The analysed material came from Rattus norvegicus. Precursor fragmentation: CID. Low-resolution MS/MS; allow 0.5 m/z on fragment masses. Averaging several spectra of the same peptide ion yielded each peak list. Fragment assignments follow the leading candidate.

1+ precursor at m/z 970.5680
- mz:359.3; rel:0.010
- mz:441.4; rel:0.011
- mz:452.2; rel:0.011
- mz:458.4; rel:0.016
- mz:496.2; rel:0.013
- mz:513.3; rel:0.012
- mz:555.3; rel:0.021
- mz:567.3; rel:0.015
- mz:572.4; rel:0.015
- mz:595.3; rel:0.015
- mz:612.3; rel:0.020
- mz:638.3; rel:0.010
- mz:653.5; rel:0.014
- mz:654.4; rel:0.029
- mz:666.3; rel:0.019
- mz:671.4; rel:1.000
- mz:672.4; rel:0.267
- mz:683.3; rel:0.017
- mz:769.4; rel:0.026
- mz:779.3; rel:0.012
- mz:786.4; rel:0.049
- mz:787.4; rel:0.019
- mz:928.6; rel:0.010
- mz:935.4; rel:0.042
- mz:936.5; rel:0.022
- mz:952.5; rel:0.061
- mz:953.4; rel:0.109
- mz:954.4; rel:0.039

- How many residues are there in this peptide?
  Length: 9 residues.

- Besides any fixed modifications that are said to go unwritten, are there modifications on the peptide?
  No modifications to list.

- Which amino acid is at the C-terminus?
  That is arginine (R).

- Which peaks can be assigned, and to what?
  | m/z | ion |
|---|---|
| 671.4 | y6 |
| 786.4 | y7 |
| 612.3 | b6 |
| 952.5 | precursor-H2O |
| 953.4 | precursor-NH3 |
| 672.4 | y6 13C |
| 787.4 | y7 13C |

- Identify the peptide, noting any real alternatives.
  ALDVNVALR (confidence 99%)

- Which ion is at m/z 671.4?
  That peak, m/z 671.4, is y6: the last 6 residues (VNVALR), charge 1+.

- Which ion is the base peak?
  m/z 671.4 is labelled y6, which refers to the last 6 residues (VNVALR), charge 1+.